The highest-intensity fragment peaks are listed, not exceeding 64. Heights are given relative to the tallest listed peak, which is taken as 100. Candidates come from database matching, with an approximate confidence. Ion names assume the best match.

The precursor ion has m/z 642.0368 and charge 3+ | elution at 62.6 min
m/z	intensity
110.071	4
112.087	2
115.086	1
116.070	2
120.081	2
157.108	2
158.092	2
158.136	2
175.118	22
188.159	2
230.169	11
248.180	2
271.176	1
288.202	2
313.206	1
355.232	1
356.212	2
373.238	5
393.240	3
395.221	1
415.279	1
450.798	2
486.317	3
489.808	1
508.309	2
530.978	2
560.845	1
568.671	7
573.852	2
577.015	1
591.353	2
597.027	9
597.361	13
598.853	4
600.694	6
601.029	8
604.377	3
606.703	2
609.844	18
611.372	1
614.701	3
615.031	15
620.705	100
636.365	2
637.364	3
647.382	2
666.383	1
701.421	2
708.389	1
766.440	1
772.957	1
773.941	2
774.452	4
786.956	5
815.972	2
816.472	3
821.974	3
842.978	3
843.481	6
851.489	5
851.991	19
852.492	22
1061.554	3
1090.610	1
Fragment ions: y1 175.12; y2 288.20; y11++ 774.45; y1-H2O 157.11; y1-NH3 158.09; y2-NH3 271.18; y5-NH3++ 313.21; precursor-CH4SO+++ 620.71; precursor-NH3+++ 636.37; imm R-NH3 112.09; tag ion 230.17
First choice: [+229.1629]-M[+15.9949]NSIK[+229.1629]PDLIQLR, carrying a sodium ion in place of a proton (+21.982 Da) at an undetermined site
Confidence: speculative, 35%
Observed mass: 1923.089 Da

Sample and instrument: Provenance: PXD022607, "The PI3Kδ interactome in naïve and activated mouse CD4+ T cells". Biological source: Mus musculus. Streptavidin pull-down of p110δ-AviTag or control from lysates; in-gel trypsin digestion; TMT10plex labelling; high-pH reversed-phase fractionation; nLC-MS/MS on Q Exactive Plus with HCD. Sample conditions: material: CD4+ T cell blasts; extract: streptavidin affinity purification; mixed: p110δ-AviTag vs control pull-down, unstimulated vs TCR-stimulated. Digestion protease: trypsin. Recorded with HCD fragmentation (instrument: Q Exactive Plus).